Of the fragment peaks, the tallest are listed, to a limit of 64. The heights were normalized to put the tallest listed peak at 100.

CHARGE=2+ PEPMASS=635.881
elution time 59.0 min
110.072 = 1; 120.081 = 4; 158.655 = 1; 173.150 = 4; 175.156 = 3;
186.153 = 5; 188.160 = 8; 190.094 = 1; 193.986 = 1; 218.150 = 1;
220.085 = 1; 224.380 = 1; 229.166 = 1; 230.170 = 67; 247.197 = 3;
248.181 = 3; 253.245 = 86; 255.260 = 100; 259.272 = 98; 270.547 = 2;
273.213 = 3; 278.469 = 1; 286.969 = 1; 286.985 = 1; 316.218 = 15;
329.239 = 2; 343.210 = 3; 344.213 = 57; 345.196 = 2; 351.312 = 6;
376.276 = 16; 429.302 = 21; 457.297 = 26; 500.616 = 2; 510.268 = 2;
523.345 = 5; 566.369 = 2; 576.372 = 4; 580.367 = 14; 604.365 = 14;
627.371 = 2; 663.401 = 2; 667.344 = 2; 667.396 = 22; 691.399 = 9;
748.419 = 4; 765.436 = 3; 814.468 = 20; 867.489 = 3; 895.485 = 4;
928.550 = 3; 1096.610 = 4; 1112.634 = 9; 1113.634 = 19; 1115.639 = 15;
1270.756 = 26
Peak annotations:
m/z 376.28: y1
m/z 523.35: y2
m/z 580.37: y3
m/z 667.40: y4
m/z 814.47: y5
m/z 344.21: b1
m/z 457.30: b2
m/z 604.37: b3
m/z 691.40: b4
m/z 748.42: b5
m/z 895.49: b6
m/z 316.22: a1
m/z 429.30: a2
m/z 576.37: a3
m/z 663.40: a4
m/z 867.49: a6
m/z 627.37: p-NH3^2+
m/z 1270.76: p
m/z 120.08: imm(F)
m/z 230.17: tag ion
Candidate: (tmt)-NIFSGFK(tmt)
Confidence: 99%
Modified residues: a TMT 6/10/11-plex tag on the N-terminus and a TMT 6/10/11-plex tag on K7
Elemental formula: C55[13C]8H97N11[15N]2O14
Monoisotopic mass: 1269.7487 Da
Explained intensity: 46%
Bond coverage: 6 of 6

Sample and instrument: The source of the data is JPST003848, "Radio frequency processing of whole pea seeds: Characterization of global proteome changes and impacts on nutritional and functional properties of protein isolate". The sample was obtained from Lathyrus oleraceus subsp. oleraceus. Experimental condition: material: seed protein isolate. Enzymatic digestion was performed using trypsin. Acquired on Q Exactive.